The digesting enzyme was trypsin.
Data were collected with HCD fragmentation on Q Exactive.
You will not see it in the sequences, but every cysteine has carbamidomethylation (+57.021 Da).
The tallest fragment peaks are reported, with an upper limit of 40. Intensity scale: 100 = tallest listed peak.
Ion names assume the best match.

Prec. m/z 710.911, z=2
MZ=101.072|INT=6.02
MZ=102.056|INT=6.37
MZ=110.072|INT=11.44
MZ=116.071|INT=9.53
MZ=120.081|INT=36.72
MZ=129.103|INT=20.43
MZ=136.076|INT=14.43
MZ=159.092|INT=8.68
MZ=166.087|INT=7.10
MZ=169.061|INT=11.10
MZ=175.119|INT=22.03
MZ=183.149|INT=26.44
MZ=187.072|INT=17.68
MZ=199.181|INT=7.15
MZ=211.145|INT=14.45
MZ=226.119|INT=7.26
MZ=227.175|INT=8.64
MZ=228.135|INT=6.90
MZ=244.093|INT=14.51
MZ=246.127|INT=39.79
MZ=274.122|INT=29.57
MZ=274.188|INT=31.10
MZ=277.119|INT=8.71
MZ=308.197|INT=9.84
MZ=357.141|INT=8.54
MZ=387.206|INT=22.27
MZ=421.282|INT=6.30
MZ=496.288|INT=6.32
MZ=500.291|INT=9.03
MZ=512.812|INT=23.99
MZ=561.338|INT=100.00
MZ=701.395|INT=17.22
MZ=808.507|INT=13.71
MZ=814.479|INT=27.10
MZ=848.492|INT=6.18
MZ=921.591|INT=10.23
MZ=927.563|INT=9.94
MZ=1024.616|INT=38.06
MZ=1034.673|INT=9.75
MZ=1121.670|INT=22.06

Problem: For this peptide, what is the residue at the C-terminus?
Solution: Residue: arginine (R).

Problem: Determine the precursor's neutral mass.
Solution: 1419.807 Da, which is the difference m/z − 1.00728 multiplied by 2.

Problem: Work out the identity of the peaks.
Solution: {"y1+ +R": 175.119, "y2+ +V": 274.188, "y6+": 701.395, "y7+ +L": 814.479, "y8+ +I": 927.563, "y9+ +P": 1024.616, "y9++": 512.812, "y10+ +P": 1121.670, "y10++": 561.338, "b2+ +EG": 187.072, "b2-H2O+": 169.061, "a1+": 102.056, "int. LP-CO": 183.149, "int. IL-CO": 199.181, "int. LP": 211.145, "int. IL": 227.175, "int. LN": 228.135, "int. LPP": 308.197, "int. LPPI": 421.282}

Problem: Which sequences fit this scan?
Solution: {"EGLPPILNALEVR": "almost certain"}

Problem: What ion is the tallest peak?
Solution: m/z 561.338 is y10++: the last 10 residues (PPILNALEVR), charge 2+.

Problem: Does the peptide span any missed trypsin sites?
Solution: No.

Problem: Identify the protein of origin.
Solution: ATP synthase subunit beta (A0A1I8ILV0), residues 383 to 395 (not unique: other genes encoding it, 9).

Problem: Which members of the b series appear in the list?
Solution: b2.